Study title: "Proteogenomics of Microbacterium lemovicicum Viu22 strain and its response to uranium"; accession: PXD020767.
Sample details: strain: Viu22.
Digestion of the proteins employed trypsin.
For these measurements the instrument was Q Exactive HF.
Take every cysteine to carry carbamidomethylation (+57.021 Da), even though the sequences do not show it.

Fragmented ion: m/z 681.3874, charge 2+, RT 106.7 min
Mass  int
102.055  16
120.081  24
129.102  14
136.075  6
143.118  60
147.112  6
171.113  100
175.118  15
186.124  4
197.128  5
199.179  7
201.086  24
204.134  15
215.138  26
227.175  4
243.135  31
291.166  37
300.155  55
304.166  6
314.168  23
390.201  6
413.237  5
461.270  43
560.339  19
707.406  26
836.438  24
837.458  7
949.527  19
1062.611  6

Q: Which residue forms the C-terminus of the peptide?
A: Lysine [K].

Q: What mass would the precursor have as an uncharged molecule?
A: A neutral mass of 1360.760 Da follows from (m/z − 1.00728) × 2.

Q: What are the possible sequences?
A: VAELLEFVGLSGK [0.99]

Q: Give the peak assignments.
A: 147.112 = y1 | 204.134 = y2 | 291.166 = y3 | 461.270 = y5 | 560.339 = y6 | 707.406 = y7 | 836.438 = y8 | 949.527 = y9 | 1062.611 = y10 | 171.113 = b2 | 300.155 = b3 | 413.237 = b4 | 129.102 = y1-H2O | 186.124 = y2-H2O | 143.118 = a2 | 199.179 = int. LL-CO | 201.086 = int. AE | 215.138 = int. EL-CO | 227.175 = int. LL | 243.135 = int. EL | 304.166 = int. FVG | 314.168 = int. AEL | 390.201 = int. LEF | 102.055 = E immonium | 120.081 = F immonium